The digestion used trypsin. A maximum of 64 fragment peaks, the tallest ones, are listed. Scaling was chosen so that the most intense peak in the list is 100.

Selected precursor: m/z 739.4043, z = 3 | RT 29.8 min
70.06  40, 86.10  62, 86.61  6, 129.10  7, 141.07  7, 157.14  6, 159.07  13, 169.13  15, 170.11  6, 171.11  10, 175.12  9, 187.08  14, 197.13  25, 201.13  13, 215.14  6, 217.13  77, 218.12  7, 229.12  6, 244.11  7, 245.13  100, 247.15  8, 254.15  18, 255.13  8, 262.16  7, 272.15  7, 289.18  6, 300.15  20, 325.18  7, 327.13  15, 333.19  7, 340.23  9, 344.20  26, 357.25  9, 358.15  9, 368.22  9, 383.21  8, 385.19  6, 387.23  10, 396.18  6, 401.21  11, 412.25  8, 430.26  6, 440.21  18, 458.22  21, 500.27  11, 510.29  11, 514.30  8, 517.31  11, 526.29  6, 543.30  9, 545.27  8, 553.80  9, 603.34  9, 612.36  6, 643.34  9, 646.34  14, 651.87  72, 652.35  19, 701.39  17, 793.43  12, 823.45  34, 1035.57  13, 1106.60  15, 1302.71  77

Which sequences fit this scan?
1) ADITGLPFVPVANKFEALASR (confidence 99%)

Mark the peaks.
- y1+, 175.12
- y2+, 262.16
- y3+, 333.19
- y5+, 517.31
- y6+, 646.34
- y7+, 793.43
- y9+, 1035.57
- y10+, 1106.60
- y10++, 553.80
- y11++, 603.34
- y12+, 1302.71
- y12++, 651.87
- y13++, 701.39
- y15++, 823.45
- b3+, 300.15
- b4+, 401.21
- b5+, 458.22
- y2-NH3+, 245.13
- y5-NH3+, 500.27
- y10-NH3++, 545.27
- y12-NH3++, 643.34
- b5-H2O+, 440.21
- a2+, 159.07
- a3+, 272.15
- int. VP-CO, 169.13
- int. VP, 197.13
- int. DI-CO, 201.13
- int. IT, 215.14
- int. DI, 229.12
- int. PFV, 344.20
- imm(P), 70.06

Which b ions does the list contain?
b3, b4 and b5.